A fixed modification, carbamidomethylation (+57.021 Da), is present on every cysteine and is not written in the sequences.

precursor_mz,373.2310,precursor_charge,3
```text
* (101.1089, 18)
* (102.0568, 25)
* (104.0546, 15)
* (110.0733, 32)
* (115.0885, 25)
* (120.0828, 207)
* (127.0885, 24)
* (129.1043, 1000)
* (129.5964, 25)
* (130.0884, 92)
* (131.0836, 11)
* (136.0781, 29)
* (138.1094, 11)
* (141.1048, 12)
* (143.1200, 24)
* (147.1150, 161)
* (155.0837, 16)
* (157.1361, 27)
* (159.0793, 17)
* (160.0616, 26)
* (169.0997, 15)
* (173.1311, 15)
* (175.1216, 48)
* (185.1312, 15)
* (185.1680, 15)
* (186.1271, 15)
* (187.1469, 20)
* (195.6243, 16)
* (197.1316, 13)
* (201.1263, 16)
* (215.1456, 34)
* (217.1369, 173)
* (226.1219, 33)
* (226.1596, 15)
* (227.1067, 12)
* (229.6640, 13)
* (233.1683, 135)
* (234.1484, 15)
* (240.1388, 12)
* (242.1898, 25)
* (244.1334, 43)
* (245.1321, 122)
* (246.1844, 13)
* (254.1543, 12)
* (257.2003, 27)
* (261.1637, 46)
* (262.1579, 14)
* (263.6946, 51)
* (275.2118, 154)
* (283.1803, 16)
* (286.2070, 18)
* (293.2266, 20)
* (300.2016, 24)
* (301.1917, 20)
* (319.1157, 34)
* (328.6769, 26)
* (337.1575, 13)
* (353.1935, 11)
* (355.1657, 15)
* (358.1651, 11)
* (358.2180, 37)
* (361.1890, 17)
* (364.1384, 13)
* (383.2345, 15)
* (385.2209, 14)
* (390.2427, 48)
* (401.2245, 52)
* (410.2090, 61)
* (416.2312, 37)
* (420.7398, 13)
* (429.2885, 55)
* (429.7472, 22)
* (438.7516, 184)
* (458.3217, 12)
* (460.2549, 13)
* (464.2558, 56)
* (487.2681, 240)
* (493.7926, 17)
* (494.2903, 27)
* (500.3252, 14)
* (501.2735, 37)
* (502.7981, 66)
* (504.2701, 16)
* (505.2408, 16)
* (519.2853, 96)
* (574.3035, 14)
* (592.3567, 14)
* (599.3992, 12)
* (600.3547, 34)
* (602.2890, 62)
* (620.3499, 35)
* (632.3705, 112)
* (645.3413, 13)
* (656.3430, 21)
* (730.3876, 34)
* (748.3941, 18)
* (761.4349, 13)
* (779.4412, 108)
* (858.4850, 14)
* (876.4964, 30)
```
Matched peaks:
y1 +K 147.1150
y2 +K 275.2118
y2²⁺ 138.1094
y3 +D 390.2427
y3²⁺ 195.6243
y4 +E 519.2853
y5 +L 632.3705
y6 +F 779.4412
y7 +P 876.4964
y7²⁺ 438.7516
y8²⁺ +K 502.7981
b2 +IK 242.1898
b5 +PFL 599.3992
b5²⁺ 300.2016
y1-H2O 129.1043
y1-NH3 130.0884
y2-H2O 257.2003
y2-NH3²⁺ 129.5964
y4-H2O 501.2735
y6-H2O 761.4349
y7-H2O 858.4850
y7-H2O²⁺ 429.7472
y8-H2O²⁺ 493.7926
y8-NH3²⁺ 494.2903
internal LED 358.1651
internal PFL 358.2180
internal PFLED 602.2890
internal PFLEDK 730.3876
imm. K 101.1089
imm. E 102.0568
imm. F 120.0828
Match: IKPFLEDKK (99%)
Modifications: none | Calculated mass: 1116.6543 Da | Precursor mass error: +15.1 ppm | Cleavages seen: 8 of 8 | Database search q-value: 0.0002 | From protein: Protein DltD (dltD, A0A291KH91) | Residues whose order the peaks leave open: none

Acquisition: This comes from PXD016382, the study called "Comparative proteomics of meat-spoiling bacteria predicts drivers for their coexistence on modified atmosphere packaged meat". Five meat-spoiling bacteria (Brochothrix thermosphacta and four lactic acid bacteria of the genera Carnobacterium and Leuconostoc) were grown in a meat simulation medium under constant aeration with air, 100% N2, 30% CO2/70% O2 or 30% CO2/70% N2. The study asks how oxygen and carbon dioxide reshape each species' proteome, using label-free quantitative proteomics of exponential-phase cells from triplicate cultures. The proteins underwent trypsin digestion. Data were collected with HCD fragmentation on Q Exactive HF-X.